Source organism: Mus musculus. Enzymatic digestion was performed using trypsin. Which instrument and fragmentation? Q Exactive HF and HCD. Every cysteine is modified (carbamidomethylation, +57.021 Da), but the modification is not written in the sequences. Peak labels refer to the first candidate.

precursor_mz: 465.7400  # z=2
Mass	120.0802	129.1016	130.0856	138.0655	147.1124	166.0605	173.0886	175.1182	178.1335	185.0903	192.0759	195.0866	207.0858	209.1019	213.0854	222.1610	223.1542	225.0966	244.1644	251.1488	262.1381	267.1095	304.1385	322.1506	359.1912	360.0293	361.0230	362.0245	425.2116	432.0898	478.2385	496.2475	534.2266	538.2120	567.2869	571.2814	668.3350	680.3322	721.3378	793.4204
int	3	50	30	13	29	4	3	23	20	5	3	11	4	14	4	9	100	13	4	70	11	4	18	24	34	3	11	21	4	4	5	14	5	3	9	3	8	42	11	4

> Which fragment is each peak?
- a2, 223.1542
- b2, 251.1488
- y1-H2O, 129.1016
- y6, 680.3322
- y3, 359.1912
- y1-NH3, 130.0856
- y1, 147.1124
- PSH internal, 322.1506
- PSH-H2O internal, 304.1385
- y4, 496.2475
- SH internal, 225.0966
- y2, 262.1381
- y4-H2O, 478.2385
- PSHPD internal, 534.2266
- PS internal, 185.0903
- SH-H2O internal, 207.0858
- PD internal, 213.0854
- y7, 793.4204

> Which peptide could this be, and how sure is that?
HLPSHPDK (confident, 99%)

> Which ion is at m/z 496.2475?
That peak, m/z 496.2475, is y4: the last 4 residues (HPDK), charge 1+.